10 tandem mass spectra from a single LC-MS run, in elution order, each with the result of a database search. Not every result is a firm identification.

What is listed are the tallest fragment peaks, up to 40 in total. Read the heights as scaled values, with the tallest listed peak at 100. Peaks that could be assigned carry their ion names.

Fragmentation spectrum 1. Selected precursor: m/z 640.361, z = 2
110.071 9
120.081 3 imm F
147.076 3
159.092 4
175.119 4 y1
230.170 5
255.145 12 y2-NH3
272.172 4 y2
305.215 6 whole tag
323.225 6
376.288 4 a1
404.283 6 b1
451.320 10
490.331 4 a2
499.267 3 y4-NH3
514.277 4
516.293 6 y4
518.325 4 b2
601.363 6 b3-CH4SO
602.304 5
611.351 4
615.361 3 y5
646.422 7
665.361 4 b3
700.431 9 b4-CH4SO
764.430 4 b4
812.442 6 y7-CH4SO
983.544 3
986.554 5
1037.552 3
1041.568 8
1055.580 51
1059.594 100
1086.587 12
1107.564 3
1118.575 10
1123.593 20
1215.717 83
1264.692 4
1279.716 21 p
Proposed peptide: (tmtpro)-VNM(ox)VPFPR
ID confidence: 0.90

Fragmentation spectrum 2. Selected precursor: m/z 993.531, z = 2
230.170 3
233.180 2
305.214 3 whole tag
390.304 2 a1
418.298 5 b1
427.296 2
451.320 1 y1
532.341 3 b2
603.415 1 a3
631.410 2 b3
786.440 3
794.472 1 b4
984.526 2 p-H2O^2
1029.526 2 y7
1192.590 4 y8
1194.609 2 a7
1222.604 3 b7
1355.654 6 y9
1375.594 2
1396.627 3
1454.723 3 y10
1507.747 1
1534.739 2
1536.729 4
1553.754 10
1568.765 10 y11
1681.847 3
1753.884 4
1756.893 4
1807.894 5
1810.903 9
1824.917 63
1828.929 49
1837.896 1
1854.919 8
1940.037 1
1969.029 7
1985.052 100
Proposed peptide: (tmtpro)-INVYYNEAAGNK(tmtpro) with a sodium ion in place of a proton (+21.982 Da) (unlocalised)
ID confidence: 0.40

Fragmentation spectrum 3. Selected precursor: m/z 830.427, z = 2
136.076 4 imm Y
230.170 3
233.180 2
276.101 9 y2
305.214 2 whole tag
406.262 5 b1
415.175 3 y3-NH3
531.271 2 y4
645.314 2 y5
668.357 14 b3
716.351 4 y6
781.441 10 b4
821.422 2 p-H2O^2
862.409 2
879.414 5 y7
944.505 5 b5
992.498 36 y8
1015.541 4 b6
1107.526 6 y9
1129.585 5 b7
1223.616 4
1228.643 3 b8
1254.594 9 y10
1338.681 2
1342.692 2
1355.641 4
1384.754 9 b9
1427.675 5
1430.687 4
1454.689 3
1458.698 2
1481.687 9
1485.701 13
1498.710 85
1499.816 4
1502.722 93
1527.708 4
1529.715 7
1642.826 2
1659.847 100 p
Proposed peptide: (tmtpro)-TFDLYANVRPC(cam)
ID confidence: 0.99

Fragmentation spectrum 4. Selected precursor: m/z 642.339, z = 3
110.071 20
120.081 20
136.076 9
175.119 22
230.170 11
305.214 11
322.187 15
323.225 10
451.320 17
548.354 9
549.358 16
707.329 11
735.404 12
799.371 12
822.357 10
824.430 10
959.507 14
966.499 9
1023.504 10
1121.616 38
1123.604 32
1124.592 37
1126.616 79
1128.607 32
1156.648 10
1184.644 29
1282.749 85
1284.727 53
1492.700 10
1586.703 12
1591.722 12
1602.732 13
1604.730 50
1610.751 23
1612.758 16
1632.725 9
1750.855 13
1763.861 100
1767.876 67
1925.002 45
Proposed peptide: unidentified

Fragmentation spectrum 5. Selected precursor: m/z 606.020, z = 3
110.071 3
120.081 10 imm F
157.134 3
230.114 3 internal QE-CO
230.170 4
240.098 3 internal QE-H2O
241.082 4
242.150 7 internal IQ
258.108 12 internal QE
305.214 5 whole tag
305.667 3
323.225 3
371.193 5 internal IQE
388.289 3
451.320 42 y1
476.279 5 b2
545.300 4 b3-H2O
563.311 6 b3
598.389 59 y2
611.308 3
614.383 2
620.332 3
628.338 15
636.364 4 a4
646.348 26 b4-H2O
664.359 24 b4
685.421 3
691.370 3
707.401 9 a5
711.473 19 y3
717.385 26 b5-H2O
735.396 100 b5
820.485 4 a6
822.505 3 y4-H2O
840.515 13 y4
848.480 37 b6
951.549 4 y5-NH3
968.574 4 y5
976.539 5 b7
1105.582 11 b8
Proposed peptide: (tmtpro)-GNSTAIQELFK(tmtpro)
ID confidence: 0.99

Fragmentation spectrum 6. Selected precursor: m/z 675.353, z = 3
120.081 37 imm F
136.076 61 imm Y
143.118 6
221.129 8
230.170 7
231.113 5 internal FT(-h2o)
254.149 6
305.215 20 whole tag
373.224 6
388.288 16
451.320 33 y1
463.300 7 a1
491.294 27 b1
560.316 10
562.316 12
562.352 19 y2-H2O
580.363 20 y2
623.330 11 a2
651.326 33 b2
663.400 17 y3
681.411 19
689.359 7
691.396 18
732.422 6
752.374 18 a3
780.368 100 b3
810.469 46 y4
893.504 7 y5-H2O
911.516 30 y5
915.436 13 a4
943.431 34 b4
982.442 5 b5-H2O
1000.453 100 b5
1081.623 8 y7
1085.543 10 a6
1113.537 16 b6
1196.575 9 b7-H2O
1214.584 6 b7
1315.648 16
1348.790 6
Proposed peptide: (tmtpro)-WC(cam)EYGLTFT(-h2o)EK(tmtpro)
ID confidence: 0.75

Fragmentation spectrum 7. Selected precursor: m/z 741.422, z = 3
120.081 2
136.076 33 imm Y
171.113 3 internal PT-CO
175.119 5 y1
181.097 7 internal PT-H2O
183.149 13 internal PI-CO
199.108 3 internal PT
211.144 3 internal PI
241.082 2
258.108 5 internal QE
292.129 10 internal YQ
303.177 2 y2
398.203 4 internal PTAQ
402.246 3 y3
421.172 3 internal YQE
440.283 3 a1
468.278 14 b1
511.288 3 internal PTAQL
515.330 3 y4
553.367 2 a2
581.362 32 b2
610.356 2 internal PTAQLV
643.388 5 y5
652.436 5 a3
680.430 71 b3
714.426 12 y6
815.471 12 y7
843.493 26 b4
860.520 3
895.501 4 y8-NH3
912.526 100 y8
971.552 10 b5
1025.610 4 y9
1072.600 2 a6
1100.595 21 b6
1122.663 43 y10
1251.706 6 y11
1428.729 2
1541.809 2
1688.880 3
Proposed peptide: (tmtpro)-YLVYQEPIPTAQLVQR
ID confidence: 0.99

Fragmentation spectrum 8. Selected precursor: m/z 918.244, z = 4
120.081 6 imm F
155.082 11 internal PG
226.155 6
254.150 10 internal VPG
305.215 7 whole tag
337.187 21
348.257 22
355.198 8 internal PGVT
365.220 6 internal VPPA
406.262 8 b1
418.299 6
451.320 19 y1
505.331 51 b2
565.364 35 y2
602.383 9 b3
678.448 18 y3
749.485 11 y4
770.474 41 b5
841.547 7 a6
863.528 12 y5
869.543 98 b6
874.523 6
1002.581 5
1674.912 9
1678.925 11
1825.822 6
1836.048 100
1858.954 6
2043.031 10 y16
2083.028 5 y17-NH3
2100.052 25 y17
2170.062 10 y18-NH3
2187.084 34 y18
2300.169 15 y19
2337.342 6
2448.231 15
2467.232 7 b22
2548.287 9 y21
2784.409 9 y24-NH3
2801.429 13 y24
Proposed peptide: (tmtpro)-TVPPAVPGVTFLSGGQSEEEASINLNAINK(tmtpro) + a sodium ion in place of a proton (+21.982 Da) (site open)
ID confidence: 0.90

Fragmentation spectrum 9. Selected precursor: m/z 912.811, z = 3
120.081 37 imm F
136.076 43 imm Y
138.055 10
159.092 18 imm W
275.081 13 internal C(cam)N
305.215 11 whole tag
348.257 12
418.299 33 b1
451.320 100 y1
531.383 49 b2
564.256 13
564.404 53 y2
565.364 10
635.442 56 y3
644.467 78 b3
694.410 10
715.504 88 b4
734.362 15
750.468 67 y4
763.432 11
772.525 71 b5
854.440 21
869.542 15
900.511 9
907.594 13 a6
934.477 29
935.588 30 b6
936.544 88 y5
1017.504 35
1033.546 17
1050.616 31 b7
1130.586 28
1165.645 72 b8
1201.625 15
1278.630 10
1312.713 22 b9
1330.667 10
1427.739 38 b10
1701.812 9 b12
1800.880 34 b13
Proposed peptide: (tmtpro)-LLLAGYDDFN(deam)C(cam)NVWDALK(tmtpro)
ID confidence: 0.85
Competing matches: (tmtpro)-LLLAGYDDFNC(cam)N(deam)VWDALK(tmtpro), 0.10
Same sequence; the site is what is uncertain.

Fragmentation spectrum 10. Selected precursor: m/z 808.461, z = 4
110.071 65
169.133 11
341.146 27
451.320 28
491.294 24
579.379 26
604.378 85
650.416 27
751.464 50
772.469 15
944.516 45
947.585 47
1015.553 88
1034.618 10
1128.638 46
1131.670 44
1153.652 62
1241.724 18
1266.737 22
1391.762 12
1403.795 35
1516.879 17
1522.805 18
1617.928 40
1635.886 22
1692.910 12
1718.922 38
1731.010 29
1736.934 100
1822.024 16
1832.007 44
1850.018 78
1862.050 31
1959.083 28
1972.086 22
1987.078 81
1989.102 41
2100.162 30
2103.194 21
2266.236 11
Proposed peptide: no reliable match

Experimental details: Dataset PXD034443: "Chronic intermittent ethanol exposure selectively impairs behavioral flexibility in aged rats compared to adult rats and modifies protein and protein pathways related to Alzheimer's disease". Species: Rattus norvegicus. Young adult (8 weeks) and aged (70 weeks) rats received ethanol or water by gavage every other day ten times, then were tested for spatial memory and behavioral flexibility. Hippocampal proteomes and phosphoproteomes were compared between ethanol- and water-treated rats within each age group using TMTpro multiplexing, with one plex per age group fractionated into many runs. The sample: material: hippocampus; time: aged (70 weeks old at start); tmt mix: ethanol gavage and water gavage rats; fraction: 8. Protease used: trypsin. Instrument = Q Exactive HF.